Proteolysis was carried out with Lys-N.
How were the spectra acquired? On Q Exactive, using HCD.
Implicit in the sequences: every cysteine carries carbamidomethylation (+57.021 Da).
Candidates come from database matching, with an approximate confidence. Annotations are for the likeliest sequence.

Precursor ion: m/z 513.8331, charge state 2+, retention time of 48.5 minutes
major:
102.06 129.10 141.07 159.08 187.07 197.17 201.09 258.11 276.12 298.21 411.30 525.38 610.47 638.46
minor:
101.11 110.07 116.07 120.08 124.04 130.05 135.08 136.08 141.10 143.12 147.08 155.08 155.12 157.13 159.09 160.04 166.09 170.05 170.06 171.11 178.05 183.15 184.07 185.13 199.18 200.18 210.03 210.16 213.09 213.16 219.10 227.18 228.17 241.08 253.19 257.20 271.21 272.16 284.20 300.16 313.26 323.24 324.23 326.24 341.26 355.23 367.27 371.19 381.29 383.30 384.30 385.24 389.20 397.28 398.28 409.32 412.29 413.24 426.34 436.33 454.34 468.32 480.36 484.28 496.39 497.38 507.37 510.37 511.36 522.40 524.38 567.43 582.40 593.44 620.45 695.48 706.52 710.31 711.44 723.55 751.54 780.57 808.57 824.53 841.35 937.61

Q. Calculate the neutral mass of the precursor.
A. Subtract 1.00728 from the m/z and multiply the result by 2: 1025.652 Da.

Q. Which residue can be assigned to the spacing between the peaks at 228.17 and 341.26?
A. Subtraction gives 113.09, which matches the residue mass of leucine or isoleucine (L/I) (113.08).

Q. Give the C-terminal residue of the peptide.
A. Alanine, symbol A.

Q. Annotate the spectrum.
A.
mz,ion
219.10,y2 +EA
276.12,y3 +G
389.20,y4 +I
228.17,b2 +KV
341.26,b3 +L
454.34,b4 +L
525.38,b5 +A
638.46,b6 +L
751.54,b7 +I
808.57,b8 +G
937.61,b9 +E
201.09,y2-H2O
258.11,y3-H2O
371.19,y4-H2O
484.28,y5-H2O
210.16,b2-H2O
323.24,b3-H2O
324.23,b3-NH3
436.33,b4-H2O
507.37,b5-H2O
620.45,b6-H2O
367.27,b7-H2O++
101.11,a1
200.18,a2
313.26,a3
426.34,a4
497.38,a5
610.47,a6
723.55,a7
780.57,a8
284.20,internal-LIG
298.21,internal-LLA
300.16,internal-IGE
326.24,internal-VLL
355.23,internal-ALIG
397.28,internal-VLLA
411.30,internal-LLAL
413.24,internal-LIGE
102.06,Imm-E

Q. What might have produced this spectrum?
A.
1) KVLLALIGEA (firm)

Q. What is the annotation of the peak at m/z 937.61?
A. You are looking at b9 at m/z 937.61, which corresponds to the first 9 residues (KVLLALIGE), charge 1+.

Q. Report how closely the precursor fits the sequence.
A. Referenced to the computed m/z of 513.8315, the error is +3.1 ppm.